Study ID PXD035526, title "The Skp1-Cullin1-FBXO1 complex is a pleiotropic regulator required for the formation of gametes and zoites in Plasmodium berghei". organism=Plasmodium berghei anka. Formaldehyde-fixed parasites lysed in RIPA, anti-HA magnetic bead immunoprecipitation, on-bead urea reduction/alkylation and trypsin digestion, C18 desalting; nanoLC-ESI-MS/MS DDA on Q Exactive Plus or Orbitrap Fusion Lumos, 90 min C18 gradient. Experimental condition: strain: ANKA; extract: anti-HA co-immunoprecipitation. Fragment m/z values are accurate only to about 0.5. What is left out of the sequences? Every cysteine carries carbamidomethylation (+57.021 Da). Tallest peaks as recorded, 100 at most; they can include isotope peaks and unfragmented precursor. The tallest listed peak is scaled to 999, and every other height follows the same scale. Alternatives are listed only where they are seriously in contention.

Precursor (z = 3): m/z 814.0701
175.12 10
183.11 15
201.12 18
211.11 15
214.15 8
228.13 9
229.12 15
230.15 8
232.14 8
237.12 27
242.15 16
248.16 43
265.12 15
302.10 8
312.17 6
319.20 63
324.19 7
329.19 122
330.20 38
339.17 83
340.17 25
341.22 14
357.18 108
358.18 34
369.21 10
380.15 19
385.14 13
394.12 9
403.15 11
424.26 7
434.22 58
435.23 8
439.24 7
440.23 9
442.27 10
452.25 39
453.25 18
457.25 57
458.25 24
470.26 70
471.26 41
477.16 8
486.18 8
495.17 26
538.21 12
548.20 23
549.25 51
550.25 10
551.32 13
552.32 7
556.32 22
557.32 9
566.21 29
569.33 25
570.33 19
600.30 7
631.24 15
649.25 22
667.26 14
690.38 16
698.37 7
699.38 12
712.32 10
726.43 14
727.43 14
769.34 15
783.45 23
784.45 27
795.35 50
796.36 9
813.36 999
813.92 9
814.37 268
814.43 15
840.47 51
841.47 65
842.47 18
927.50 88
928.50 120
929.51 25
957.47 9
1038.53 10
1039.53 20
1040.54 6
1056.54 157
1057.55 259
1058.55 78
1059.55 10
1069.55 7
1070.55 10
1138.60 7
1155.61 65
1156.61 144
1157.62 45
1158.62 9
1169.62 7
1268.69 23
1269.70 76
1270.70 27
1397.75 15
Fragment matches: no ion series assigned
Peptide: unknown